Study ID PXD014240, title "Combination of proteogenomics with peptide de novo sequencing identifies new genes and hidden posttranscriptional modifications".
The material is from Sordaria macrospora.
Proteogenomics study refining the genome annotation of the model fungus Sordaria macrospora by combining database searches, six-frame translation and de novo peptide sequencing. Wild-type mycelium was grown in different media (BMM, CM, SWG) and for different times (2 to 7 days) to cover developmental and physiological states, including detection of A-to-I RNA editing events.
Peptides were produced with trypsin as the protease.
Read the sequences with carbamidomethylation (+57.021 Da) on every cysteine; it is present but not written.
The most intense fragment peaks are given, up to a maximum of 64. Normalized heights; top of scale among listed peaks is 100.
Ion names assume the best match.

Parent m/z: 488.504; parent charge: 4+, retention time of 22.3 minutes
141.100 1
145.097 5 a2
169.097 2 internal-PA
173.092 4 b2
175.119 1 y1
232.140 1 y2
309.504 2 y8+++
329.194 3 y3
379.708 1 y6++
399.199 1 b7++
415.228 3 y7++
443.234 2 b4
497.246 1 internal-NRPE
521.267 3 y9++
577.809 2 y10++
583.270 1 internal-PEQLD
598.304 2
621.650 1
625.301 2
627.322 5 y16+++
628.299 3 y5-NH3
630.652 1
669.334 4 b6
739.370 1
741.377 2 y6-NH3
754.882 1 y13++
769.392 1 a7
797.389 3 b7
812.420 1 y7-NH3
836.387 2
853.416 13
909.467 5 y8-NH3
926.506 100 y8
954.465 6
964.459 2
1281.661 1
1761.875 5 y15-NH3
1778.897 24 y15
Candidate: ATNRPEQLDPALCRPGR (confidence 0.99)
Chemical formula: C80H135N29O26S
Calculated mass: 1949.9854 Da
Intensity explained: 85%
Cleavages seen: 12 of 16
Specificity: one end was not made by the enzyme
Stretches of unproven order: N3-R4, P5-E6, L12-R14